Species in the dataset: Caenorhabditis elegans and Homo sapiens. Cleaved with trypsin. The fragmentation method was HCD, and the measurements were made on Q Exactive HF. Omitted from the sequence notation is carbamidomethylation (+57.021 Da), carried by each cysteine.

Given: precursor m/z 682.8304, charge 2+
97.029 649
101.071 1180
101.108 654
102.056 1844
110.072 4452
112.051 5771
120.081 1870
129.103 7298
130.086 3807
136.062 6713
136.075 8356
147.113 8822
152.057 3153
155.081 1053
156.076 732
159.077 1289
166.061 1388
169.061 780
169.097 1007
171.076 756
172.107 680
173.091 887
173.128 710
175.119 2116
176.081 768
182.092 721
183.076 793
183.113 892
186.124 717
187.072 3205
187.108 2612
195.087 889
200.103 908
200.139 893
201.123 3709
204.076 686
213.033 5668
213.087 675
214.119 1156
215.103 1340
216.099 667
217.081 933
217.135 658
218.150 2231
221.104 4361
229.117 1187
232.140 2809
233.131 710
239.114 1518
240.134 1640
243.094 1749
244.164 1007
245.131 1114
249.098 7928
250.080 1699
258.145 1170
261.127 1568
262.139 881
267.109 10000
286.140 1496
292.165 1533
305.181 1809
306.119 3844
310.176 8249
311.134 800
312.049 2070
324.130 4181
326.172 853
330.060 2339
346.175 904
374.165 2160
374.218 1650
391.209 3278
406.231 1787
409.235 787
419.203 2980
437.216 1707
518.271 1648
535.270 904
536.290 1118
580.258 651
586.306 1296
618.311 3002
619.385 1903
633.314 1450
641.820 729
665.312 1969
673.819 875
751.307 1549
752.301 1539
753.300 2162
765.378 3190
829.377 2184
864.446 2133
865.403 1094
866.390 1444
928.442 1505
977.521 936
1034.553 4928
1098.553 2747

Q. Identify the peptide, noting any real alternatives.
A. EHGLVFM(+15.99)ETSAK
ID confidence: near certain, 99%

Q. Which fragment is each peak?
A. 101.108 = K immonium; 102.056 = a1; 110.072 = H immonium; 120.081 = F immonium; 129.103 = y1-H2O; 130.086 = y1-NH3; 147.113 = y1; 200.139 = y2-H2O; 201.123 = y2-NH3; 218.150 = y2; 239.114 = a2; 249.098 = b2-H2O; 267.109 = b2; 305.181 = y3; 306.119 = b3-H2O; 324.130 = b3; 406.231 = y4; 419.203 = b4-H2O; 437.216 = b4; 518.271 = b5-H2O; 535.270 = y5; 536.290 = b5; 586.306 = y11-CH4SO(2+); 618.311 = y11(2+); 673.819 = p-H2O(2+); 765.378 = y7-CH4SO; 829.377 = y7; 864.446 = y8-CH4SO; 928.442 = y8; 1034.553 = y10-CH4SO; 1098.553 = y10